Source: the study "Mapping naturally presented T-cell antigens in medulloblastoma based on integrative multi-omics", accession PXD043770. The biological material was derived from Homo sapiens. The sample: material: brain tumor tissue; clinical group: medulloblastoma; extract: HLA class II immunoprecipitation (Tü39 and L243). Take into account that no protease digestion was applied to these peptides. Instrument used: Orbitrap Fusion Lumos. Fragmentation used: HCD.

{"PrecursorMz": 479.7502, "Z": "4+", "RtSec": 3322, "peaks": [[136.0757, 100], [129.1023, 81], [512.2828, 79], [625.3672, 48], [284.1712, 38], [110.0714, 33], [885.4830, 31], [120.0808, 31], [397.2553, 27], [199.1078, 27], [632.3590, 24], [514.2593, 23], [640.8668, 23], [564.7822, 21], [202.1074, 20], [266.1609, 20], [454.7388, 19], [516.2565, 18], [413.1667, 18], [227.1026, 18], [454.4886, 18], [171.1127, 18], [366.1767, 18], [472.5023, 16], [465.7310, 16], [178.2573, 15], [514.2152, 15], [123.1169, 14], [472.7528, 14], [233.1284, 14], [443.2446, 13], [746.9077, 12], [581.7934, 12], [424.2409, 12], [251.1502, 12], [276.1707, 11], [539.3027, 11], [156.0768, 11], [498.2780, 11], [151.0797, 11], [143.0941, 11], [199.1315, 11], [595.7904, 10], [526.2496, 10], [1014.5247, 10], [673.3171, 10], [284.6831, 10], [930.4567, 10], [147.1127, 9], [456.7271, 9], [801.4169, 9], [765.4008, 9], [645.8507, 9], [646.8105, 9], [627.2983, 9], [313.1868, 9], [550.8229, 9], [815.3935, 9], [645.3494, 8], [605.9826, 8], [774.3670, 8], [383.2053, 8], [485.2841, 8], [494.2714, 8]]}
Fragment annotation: y1 147.1127, y2 284.1712, y3 397.2553, y3^2 199.1315, y4 512.2828, y5 625.3672, y5^2 313.1868, y7 885.4830, y7^2 443.2446, y8 1014.5247, y10^2 645.3494, y15^4 454.4886, b2 199.1078, b5 514.2152, b6 627.2983, b7 774.3670, b9^2 516.2565, b10^2 564.7822, y1-H2O 129.1023, y2-H2O 266.1609, y4-H2O 494.2714, a2 171.1127, internal-PE 227.1026, internal-IH 251.1502, internal-FK 276.1707, internal-DIH 366.1767, internal-PEGE 413.1667, internal-PEGEI 526.2496, internal-PEGEIF 673.3171, imm(H) 110.0714, imm(F) 120.0808, imm(Y) 136.0757, y15^4+i 454.7388, y10^2+i 645.8507
Likeliest peptide: TPEGEIFKEPYLDIHK - 99%
Modified residues: none
Precursor mass error: -0.5 ppm
Protein match: Hedgehog-interacting protein (HHIP, Q96QV1)
Measured neutral mass: 1914.972 Da
Order not fixed by the main ion series: E3-E5